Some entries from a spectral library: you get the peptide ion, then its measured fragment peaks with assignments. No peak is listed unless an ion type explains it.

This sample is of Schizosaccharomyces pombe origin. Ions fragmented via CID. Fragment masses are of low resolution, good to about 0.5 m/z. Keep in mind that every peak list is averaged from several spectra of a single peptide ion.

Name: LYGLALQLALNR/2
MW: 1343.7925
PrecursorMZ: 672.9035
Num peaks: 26
289.20 35 y2
334.20 24 b3
385.20 16 y3-NH3
402.30 78 y3
447.40 10 b4
473.30 92 y4
474.30 16 y4 isotope
518.30 27 b5
586.30 97 y5
631.40 36 b6
632.40 15 b6 isotope
714.40 70 y6
715.50 18 y6 isotope
759.40 35 b7
827.50 100 y7
828.60 21 y7 isotope
855.50 15 b8-NH3
898.50 87 y8
899.50 26 y8 isotope
925.50 18 b9-H2O
943.50 79 b9
944.50 12 b9 isotope
1056.50 40 b10
1068.60 50 y10
1069.70 14 y10 isotope
1170.60 10 b11
Certainty: very high, 99%

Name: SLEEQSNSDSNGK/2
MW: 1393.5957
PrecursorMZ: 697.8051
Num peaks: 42
201.20 4 b2
318.20 6 y3
330.20 13 b3
388.20 4 y4-NH3
405.30 20 y4
406.20 7 y4 isotope
441.10 5 b4-H2O
459.30 18 b4
460.30 6 b4 isotope
559.30 4 a5
569.20 11 b5-H2O
587.30 21 b5
597.80 35 y11++
607.30 35 y6
608.20 16 y6 isotope
654.30 4 y12++
656.30 7 b6-H2O
689.00 100 parent-H2O++
704.30 4 y7-NH3
721.30 29 y7
722.40 17 y7 isotope
770.40 5 b7-H2O
790.40 8 y8-H2O
808.30 74 y8
809.30 35 y8 isotope
918.30 9 y9-H2O
919.40 21 y9-NH3
920.40 10 y9-NH3 isotope
936.40 27 y9
937.40 18 y9 isotope
990.30 20 b9
1047.50 9 y10-H2O
1059.40 5 b10-H2O
1065.40 36 y10
1066.40 20 y10 isotope
1077.30 10 b10
1173.40 5 b11-H2O
1174.40 8 b11-NH3
1176.50 5 y11-H2O
1177.50 7 y11-NH3
1194.40 18 y11
1195.50 10 y11 isotope
Certainty: very high, 99%

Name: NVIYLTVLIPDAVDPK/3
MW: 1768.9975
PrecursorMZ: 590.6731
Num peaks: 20
214.00 5 b2
244.30 9 y2
327.30 2 b3
359.30 4 y3
371.40 19 y7++
458.80 16 b8++
515.50 45 b9++
529.30 3 y5
534.00 3 y10++
722.60 3 y13++
741.40 100 y7
742.40 24 y7 isotope
779.00 14 y14++
785.50 6 b7-H2O
854.60 7 y8
855.60 3 y8 isotope
916.30 29 b8
967.60 3 y9
1029.40 11 b9
1030.40 4 b9 isotope
Certainty: very high, 99%

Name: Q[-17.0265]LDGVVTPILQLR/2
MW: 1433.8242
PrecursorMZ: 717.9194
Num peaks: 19
397.10 6 b4
416.30 7 y3
468.30 11 a5
478.30 2 b5-H2O
496.20 39 b5
529.40 7 y4
595.20 56 b6
678.30 23 b7-H2O
696.40 51 b7
697.40 5 b7 isotope
709.00 18 parent-H2O++
739.50 67 y6
740.60 2 y6 isotope
840.50 100 y7
921.60 4 y8-H2O
939.50 51 y8
940.40 2 y8 isotope
1019.60 9 b10
1260.70 5 b12
Certainty: very high, 99%

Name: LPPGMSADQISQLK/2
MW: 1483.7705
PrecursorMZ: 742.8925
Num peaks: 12
260.20 3 y2
475.30 8 y4
496.30 11 b5
638.00 70 y12++
686.30 100 y13++
699.40 10 y6-NH3
716.40 17 y6
831.40 12 y7
989.50 24 y9
990.60 6 y9 isotope
1274.60 90 y12
1275.40 43 y12 isotope
Certainty: very high, 99%